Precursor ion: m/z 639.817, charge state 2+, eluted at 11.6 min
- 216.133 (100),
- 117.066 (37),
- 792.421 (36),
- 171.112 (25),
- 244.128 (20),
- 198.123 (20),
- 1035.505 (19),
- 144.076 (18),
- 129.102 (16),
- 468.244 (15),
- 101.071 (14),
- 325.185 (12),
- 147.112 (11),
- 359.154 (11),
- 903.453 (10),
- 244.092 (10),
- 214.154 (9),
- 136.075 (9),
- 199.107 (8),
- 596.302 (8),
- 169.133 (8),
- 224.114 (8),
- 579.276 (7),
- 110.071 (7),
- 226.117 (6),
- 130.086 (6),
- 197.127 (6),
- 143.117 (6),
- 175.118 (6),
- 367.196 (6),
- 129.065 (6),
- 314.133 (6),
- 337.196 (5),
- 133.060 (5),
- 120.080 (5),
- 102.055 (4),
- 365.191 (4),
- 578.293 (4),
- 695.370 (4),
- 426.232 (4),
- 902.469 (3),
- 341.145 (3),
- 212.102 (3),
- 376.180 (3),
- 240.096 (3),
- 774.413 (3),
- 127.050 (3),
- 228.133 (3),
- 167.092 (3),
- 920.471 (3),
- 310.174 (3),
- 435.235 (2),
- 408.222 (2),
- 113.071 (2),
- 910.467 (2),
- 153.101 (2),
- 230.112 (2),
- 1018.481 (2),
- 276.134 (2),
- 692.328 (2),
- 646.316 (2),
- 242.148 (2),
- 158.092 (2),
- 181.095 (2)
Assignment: (+57.02)-SVDQPVQTGYK
How sure: 65%
Precursor neutral mass: 1277.619 Da
Annotation:
- 216.133 (100) (a2),
- 117.066 (37) (a1),
- 792.421 (36) (y7),
- 171.112 (25) (?),
- 244.128 (20) (b2),
- 198.123 (20) (?),
- 1035.505 (19) (y9),
- 144.076 (18) (?),
- 129.102 (16) (y1-H2O),
- 468.244 (15) (y4),
- 101.071 (14) (imm Q),
- 325.185 (12) (int. QPV),
- 147.112 (11) (y1),
- 359.154 (11) (b3),
- 903.453 (10) (y8-NH3),
- 244.092 (10) (int. DQ),
- 214.154 (9) (?),
- 136.075 (9) (imm Y),
- 199.107 (8) (?),
- 596.302 (8) (y5),
- 169.133 (8) (int. PV-CO),
- 224.114 (8) (?),
- 579.276 (7) (y5-NH3),
- 110.071 (7) (?),
- 226.117 (6) (b2-H2O),
- 130.086 (6) (y1-NH3),
- 197.127 (6) (int. PV),
- 143.117 (6) (?),
- 175.118 (6) (?),
- 367.196 (6) (y3),
- 129.065 (6) (?),
- 314.133 (6) (?),
- 337.196 (5) (?),
- 133.060 (5) (?),
- 120.080 (5) (?),
- 102.055 (4) (?),
- 365.191 (4) (?),
- 578.293 (4) (y5-H2O),
- 695.370 (4) (y6),
- 426.232 (4) (int. PVQT),
- 902.469 (3) (y8-H2O),
- 341.145 (3) (b3-H2O),
- 212.102 (3) (int. QT-H2O),
- 376.180 (3) (?),
- 240.096 (3) (?),
- 774.413 (3) (y7-H2O),
- 127.050 (3) (?),
- 228.133 (3) (int. VQ),
- 167.092 (3) (?),
- 920.471 (3) (y8),
- 310.174 (3) (y2),
- 435.235 (2) (?),
- 408.222 (2) (?),
- 113.071 (2) (?),
- 910.467 (2) (?),
- 153.101 (2) (?),
- 230.112 (2) (int. QT),
- 1018.481 (2) (y9-NH3),
- 276.134 (2) (?),
- 692.328 (2) (?),
- 646.316 (2) (int. PVQTGY),
- 242.148 (2) (?),
- 158.092 (2) (?),
- 181.095 (2) (?)

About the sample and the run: Proteins were subjected to digestion with trypsin. The fragmentation method was HCD, and the measurements were made on Q Exactive HF.